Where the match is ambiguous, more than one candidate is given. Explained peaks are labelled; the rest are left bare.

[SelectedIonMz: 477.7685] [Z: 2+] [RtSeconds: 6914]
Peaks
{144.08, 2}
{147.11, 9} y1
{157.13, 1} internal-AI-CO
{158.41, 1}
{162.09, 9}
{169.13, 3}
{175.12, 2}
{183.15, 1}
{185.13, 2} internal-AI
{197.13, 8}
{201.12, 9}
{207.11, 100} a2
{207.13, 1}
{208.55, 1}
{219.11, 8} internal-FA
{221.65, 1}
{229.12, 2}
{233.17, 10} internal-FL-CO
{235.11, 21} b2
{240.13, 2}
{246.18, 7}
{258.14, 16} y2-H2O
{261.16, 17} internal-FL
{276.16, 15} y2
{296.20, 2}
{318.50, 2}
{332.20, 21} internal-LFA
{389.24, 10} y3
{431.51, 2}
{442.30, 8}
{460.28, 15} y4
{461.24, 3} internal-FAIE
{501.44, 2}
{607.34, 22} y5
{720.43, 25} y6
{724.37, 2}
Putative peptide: SFLFAIEK
Confidence in the match: 99%
Lower-ranked matches: n/a
Formula: C47H71N9O12 | Theoretical neutral mass: 953.5222 Da | Share of listed intensity explained: 82% | Cleavages seen: 6 of 7 | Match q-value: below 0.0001 | Protein match: DEAD-box ATP-dependent RNA helicase RhpA (rhlE, Q6MR64) | Organism: Bdellovibrio bacteriovorus | Order not shown by the fragments: S1-F2

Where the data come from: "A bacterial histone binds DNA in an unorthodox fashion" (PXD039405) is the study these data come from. Sample details: organism: Bdellovibrio bacteriovorus; material: cells; extract: whole cell extract; method: Q Exactive, HCD, 120 min gradient. Proteins were digested with trypsin. Fragment ions were generated by HCD.